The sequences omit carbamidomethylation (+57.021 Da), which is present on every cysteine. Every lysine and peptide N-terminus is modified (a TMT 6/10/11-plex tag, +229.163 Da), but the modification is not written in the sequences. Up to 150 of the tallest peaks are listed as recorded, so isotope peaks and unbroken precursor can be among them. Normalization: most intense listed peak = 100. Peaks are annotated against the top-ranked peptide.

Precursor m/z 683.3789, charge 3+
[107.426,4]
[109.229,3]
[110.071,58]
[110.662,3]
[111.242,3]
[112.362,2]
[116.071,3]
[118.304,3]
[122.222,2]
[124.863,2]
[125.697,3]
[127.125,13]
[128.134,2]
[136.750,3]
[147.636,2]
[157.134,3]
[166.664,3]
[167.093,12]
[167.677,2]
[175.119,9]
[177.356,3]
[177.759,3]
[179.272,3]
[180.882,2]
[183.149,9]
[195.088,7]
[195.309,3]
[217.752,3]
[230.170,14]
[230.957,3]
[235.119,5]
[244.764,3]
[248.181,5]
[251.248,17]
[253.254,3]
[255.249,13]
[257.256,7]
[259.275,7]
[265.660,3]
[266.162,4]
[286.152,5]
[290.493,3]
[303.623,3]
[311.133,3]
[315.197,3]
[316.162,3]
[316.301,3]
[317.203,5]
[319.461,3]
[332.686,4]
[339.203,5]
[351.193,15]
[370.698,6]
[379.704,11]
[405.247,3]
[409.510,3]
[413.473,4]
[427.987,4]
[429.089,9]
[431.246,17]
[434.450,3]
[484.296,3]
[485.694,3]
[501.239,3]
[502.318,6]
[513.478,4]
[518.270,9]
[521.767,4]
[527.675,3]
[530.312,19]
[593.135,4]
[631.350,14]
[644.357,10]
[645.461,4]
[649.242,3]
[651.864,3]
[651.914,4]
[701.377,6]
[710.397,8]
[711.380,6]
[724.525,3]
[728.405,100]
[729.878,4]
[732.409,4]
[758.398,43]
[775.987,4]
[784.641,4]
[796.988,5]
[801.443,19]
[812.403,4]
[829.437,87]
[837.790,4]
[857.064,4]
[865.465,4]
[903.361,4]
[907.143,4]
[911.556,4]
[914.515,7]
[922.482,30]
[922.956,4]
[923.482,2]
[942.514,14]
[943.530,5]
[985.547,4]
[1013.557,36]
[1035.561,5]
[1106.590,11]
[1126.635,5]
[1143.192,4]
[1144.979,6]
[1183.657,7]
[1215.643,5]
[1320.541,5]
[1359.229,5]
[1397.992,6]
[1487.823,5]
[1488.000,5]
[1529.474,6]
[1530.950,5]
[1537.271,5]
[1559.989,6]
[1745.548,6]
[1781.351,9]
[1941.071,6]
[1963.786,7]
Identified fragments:
m/z 728.405: y8
m/z 829.437: b7
m/z 110.071: immonium H
m/z 758.398: b6
m/z 1013.557: b9
m/z 922.482: y10
m/z 801.443: a7
m/z 530.312: b3
m/z 431.246: b2
m/z 942.514: b8
m/z 631.350: y7
m/z 230.170: intact tag
m/z 127.125: reporter ion
m/z 167.093: int. GH-CO
m/z 1106.590: y12
m/z 644.357: b4
m/z 518.270: y6
m/z 175.119: y1
m/z 710.397: y8-H2O
m/z 1183.657: b11
m/z 195.088: int. GH
m/z 711.380: y8-NH3
m/z 502.318: a3
m/z 701.377: b5
m/z 235.119: int. HP
m/z 317.203: b1
m/z 1126.635: b10
m/z 339.203: int. PLGA
m/z 286.152: y3-NH3
m/z 1035.561: y11
m/z 812.403: b7-NH3
m/z 865.465: y9
m/z 501.239: y6-NH3
m/z 651.864: b12-H2O++
m/z 923.482: y10 isotope
m/z 128.134: reporter ion
Matches:
  SNVNGGAIAIGHPLGASGAR, 0.99
Formula: C84[13C]4H147N28[15N]O27
Theoretical neutral mass: 2047.1126 Da
Precursor mass error: +1.1 ppm
Explained intensity: 60%
Cleavages seen: 15 of 19
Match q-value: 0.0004
Organism: Cyprinodon variegatus
Neutral mass: 2047.115 Da
Residues the ladder does not order: G15-A19

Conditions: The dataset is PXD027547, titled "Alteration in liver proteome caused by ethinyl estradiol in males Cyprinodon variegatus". Organism: Cyprinodon variegatus. Sample conditions: run type: fraction series; material: liver; sex: male; TMT mix: 5 ethinyl estradiol 100 ng/L pools and 5 solvent control (DMSO) pools; time: 7 days exposure. Proteins were proteolysed with trypsin. Measured on LTQ Orbitrap Elite.